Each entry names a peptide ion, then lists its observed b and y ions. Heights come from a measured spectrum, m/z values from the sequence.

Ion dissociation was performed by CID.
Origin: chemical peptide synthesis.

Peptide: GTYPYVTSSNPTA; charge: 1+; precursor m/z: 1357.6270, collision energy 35
(576.262 36) <y(6)>
(677.310 262) <y(7)>
(681.324 119) <b(6)>
(776.378 107) <y(8)>
(782.372 131) <b(7)>
(869.404 83) <b(8)>
(939.442 24) <y(9)>
(956.436 131) <b(9)>
(1036.495 868) <y(10)>
(1070.479 999) <b(10)>
(1167.532 83) <b(11)>
(1199.558 392) <y(11)>
(1268.579 357) <b(12)>
(1300.606 36) <y(12)>

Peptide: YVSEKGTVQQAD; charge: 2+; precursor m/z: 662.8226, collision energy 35
(205.082 40) <y(2)>
(263.139 240) <b(2)>
(333.140 160) <y(3)>
(350.171 50) <b(3)>
(461.199 400) <y(4)>
(479.214 120) <b(4)>
(488.241 30) <y(9)(2+)>
(496.756 50) <b(9)(2+)>
(531.757 230) <y(10)(2+)>
(560.267 539) <y(5)>
(581.291 40) <y(11)(2+)>
(596.304 999) <b(11)(2+)>
(607.309 220) <b(5)>
(718.337 180) <y(7)>
(765.378 200) <b(7)>
(846.432 200) <y(8)>
(864.446 859) <b(8)>
(975.474 120) <y(9)>
(992.505 539) <b(9)>
(1062.506 899) <y(10)>
(1120.563 190) <b(10)>

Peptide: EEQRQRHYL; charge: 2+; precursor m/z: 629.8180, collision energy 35
(295.165 50) <y(2)>
(414.210 60) <b(6)(2+)>
(432.224 150) <y(3)>
(436.746 30) <y(6)(2+)>
(482.739 160) <b(7)(2+)>
(500.775 999) <y(7)(2+)>
(543.252 60) <b(4)>
(564.271 330) <b(8)(2+)>
(565.297 410) <y(8)(2+)>
(588.325 40) <y(4)>
(671.311 20) <b(5)>
(716.384 100) <y(5)>
(827.412 100) <b(6)>